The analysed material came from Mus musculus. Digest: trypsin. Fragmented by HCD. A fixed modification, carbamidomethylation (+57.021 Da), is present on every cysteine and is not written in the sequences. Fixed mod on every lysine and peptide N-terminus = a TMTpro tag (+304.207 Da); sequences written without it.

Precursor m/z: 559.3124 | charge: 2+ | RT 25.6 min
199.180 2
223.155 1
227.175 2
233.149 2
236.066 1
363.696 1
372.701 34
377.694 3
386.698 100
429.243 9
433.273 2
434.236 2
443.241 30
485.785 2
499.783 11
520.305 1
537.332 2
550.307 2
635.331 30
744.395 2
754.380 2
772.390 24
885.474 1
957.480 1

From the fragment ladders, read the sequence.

Neutral mass 1116.610 Da (precursor m/z 559.3124, 2+).

Reading from the N-terminal end, the b series starts at a proton (1.007):
b1 433.273: +432.266 = Q with the terminal +304.21
b2 520.305: +87.032 = S
b3 635.331: +115.026 = D
b4 772.390: +137.059 = H
b5 885.474: +113.084 = L/I
MH+ - H2O - last b ion: 214.13 = a mass that would fit L/I + T

Sequence with mass gaps: QSDHL<214.13>. L is written for L/I.

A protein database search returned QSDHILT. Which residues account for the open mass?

214.13 Da is LT, whose residues add up to 214.132.
Peptide mass: 1116.610 Da (calculated).

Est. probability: 99%
Marked peaks: 233.149 -> y2; 433.273 -> b1; 520.305 -> b2; 635.331 -> b3; 772.390 -> b4; 386.698 -> b4^2; 885.474 -> b5; 443.241 -> b5^2; 499.783 -> b6^2; 754.380 -> b4-H2O; 377.694 -> b4-H2O^2; 434.236 -> b5-H2O^2; 744.395 -> a4; 550.307 -> precursor-H2O^2; 199.180 -> int(IL-CO); 227.175 -> int(IL)